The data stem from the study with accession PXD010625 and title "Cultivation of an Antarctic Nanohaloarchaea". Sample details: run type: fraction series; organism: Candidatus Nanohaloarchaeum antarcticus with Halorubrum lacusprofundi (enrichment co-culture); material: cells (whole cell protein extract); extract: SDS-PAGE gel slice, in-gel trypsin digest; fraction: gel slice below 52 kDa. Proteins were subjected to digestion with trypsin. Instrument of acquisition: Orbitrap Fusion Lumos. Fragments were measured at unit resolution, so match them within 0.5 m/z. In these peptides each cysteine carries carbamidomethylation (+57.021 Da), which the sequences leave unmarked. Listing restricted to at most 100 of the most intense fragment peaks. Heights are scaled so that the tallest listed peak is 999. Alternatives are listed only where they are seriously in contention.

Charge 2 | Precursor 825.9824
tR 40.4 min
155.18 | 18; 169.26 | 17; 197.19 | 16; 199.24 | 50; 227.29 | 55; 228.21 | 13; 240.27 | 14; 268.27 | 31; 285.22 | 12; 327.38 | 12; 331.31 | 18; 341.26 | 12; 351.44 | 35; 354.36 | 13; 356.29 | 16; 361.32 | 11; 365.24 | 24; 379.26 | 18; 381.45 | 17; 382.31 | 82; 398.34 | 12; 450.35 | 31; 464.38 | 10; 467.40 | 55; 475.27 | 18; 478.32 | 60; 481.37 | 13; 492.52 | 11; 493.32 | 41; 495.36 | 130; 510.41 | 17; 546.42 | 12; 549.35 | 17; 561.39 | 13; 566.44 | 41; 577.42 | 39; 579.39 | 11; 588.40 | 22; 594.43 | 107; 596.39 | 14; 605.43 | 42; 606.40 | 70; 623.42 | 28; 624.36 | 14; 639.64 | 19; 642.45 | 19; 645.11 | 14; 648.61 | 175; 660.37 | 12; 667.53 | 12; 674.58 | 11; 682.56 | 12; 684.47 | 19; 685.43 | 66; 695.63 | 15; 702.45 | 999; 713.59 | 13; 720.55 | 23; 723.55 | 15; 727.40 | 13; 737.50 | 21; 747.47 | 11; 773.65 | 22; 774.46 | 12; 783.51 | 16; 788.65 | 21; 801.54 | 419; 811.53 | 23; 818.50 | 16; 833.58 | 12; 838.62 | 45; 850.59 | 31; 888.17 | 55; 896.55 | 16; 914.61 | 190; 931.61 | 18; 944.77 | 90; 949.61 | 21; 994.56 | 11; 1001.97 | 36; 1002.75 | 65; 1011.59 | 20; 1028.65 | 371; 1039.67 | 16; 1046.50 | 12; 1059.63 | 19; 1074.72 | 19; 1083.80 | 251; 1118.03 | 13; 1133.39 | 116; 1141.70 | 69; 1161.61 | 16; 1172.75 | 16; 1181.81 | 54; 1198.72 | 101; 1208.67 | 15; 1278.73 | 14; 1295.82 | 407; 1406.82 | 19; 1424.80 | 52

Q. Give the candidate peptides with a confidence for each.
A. LLEPGLNIVPPFVSR - 99%

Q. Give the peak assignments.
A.
199.24,a2
227.29,b2
493.32,b5-17
588.40,y5-17
606.40,b6-17
623.42,b6
624.36,b6 13C
648.61,y12^2+
685.43,y6-17
702.45,y6
720.55,b7-17
737.50,b7
801.54,y7
850.59,b8
914.61,y8
949.61,b9
1028.65,y9
1141.70,y10
1181.81,y11-17
1198.72,y11
1295.82,y12
1424.80,y13

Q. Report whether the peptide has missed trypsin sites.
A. No missed sites.